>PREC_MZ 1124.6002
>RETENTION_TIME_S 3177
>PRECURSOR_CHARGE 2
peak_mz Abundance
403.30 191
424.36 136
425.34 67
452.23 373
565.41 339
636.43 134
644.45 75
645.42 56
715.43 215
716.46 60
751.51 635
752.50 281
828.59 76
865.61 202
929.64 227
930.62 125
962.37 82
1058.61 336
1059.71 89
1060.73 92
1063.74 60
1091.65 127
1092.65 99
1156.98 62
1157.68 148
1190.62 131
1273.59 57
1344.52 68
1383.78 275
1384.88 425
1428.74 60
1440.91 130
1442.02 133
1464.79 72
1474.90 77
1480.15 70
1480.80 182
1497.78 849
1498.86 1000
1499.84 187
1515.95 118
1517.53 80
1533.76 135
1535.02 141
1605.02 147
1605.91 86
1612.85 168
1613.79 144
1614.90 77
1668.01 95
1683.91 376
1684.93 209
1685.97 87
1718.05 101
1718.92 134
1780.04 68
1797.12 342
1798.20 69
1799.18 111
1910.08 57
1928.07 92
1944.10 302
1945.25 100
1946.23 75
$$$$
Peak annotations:
403.30	y3
644.45	y5
715.43	y6
828.59	y7
929.64	y8
1058.61	y9
1157.68	y10
1383.78	y12
1440.91	y13
1497.78	y14
1612.85	y15
1683.91	y16
1797.12	y17
452.23	b1
565.41	b2
636.43	b3
751.51	b4
865.61	b6
1091.65	b8
1190.62	b9
1533.76	b12
1605.02	b13
1718.05	b14
1480.80	y14-17
1780.04	y17-17
1515.95	b12-18
424.36	a1
1063.74	a8
716.46	y6 13C
752.50	b4 13C
930.62	y8 13C
1059.71	y9 13C
1092.65	b8 13C
1442.02	y13 13C
1605.91	b13 13C
1613.79	y15 13C
1684.93	y16 13C
1718.92	b14 13C
1798.20	y17 13C
First choice: (+304.21)-FIADGGPEVETIALQNNR
Confidence in the match: high, 99%
PTMs: an iTRAQ 8-plex tag on the N-terminus | Molecular formula: C91[13C]7H158N27[15N]O32 | Mass error: +2.5 ppm | Matched intensity: 68% | Bonds covered: 14 of 17 | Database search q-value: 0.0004 | From protein: SURP and G-patch domain-containing protein 1 (Sugp1, Q68FU8) | Residues: 270-287 | Neutral mass: 2247.186 Da | Order not fixed by the main ion series: P7-E8, N16-R18

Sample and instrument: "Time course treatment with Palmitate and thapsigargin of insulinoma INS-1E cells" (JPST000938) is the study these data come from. Sampled organism(s): Rattus rattus. Sample details: material: INS-1E insulinoma cells; strain: INS-1E. Proteolytic enzyme: trypsin. Fragment spectra were generated by CID and measured on LTQ Orbitrap Velos. Expect fragment mass errors of up to 0.5 m/z.